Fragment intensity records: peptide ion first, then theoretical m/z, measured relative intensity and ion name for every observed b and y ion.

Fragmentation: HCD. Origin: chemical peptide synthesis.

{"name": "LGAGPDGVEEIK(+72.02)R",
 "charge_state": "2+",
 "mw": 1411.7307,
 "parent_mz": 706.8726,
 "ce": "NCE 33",
 "peak_mz": [171.113, 175.119, 242.150, 299.171, 375.235, 488.319, 511.251, 557.791, 568.273, 586.301, 617.362, 621.820, 650.331, 667.341, 746.404, 845.473, 902.494, 925.426, 1017.521, 1114.574, 1171.595, 1242.632, 1299.654],
 "h": [298, 208, 76, 90, 166, 166, 37, 585, 9, 316, 284, 35, 51, 24, 1000, 251, 817, 10, 390, 586, 347, 85, 119],
 "ion": ["b(2)", "y(1)", "b(3)", "b(4)", "y(2)", "y(3)", "b(6)", "y(9)(2+)", "b(7)", "y(10)(2+)", "y(4)", "y(11)(2+)", "y(12)(2+)", "b(8)", "y(5)", "y(6)", "y(7)", "b(10)", "y(8)", "y(9)", "y(10)", "y(11)", "y(12)"]}

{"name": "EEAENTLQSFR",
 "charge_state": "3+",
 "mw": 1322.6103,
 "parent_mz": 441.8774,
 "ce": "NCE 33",
 "peak_mz": [175.119, 205.113, 259.092, 322.187, 330.130, 409.219, 459.172, 537.278, 650.362],
 "h": [367, 11, 39, 162, 14, 701, 11, 1000, 130],
 "ion": ["y(1)", "y(3)(2+)", "b(2)", "y(2)", "b(3)", "y(3)", "b(4)", "y(4)", "y(5)"]}

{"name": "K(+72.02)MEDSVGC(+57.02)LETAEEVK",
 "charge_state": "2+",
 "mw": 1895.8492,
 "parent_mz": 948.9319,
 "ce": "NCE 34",
 "peak_mz": [147.113, 246.181, 332.164, 375.224, 461.206, 504.266, 575.304, 576.233, 663.265, 676.351, 762.334, 805.394, 1135.530],
 "h": [236, 324, 1000, 184, 853, 466, 542, 404, 186, 892, 111, 410, 317],
 "ion": ["y(1)", "y(2)", "b(2)", "y(3)", "b(3)", "y(4)", "y(5)", "b(4)", "b(5)", "y(6)", "b(6)", "y(7)", "y(10)"]}

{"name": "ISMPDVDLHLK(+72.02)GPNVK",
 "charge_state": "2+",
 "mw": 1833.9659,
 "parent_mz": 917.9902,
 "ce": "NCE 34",
 "peak_mz": [147.113, 201.123, 514.298, 714.414, 752.412, 827.499, 964.557, 1077.641, 1192.668, 1503.817],
 "h": [880, 549, 978, 927, 770, 1000, 920, 517, 427, 806],
 "ion": ["y(1)", "b(2)", "y(5)", "y(6)", "y(13)(2+)", "y(7)", "y(8)", "y(9)", "y(10)", "y(13)"]}